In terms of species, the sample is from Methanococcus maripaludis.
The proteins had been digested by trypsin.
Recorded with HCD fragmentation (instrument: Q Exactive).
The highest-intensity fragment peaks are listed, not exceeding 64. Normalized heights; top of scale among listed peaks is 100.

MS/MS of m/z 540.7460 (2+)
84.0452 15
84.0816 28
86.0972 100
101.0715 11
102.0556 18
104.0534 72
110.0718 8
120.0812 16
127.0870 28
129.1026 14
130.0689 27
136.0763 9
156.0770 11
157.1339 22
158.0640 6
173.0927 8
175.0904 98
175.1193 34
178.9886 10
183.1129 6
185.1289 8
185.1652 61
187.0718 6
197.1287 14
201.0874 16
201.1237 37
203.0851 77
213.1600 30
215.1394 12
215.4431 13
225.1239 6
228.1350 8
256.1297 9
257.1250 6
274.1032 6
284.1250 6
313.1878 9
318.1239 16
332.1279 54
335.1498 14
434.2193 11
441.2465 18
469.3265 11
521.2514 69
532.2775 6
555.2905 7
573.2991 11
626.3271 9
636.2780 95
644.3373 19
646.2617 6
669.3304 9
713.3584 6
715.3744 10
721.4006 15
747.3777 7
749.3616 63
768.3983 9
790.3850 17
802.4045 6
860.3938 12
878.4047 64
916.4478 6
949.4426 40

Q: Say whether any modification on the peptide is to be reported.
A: Yes, this peptide carries carbamidomethylation on C8.

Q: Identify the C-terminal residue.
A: Arginine (R).

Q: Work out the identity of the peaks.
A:
- y(1) +R, 175.1193
- y(2) +C[Carbamidomethyl], 335.1498
- y(3) +V, 434.2193
- y(4) +S, 521.2514
- y(5) +D, 636.2780
- y(6) +I, 749.3616
- y(7) +E, 878.4047
- y(8) +A, 949.4426
- b(2) +MA, 203.0851
- b(3) +E, 332.1279
- y(2)-NH3, 318.1239
- y(7)-H2O, 860.3938
- a(2), 175.0904
- int AE-CO, 173.0927
- int AE, 201.0874
- imm(E-H2O), 84.0452
- imm(L/I), 86.0972
- imm(E), 102.0556
- imm(M), 104.0534

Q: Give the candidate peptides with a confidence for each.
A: MAEIDSVC[Carbamidomethyl]R [almost certain]

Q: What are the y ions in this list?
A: y1, y2, y3, y4, y5, y6, y7 and y8.

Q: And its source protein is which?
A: Anthranilate synthase component 1 (trpE, A0A8T4CLE3), residues 391 to 399.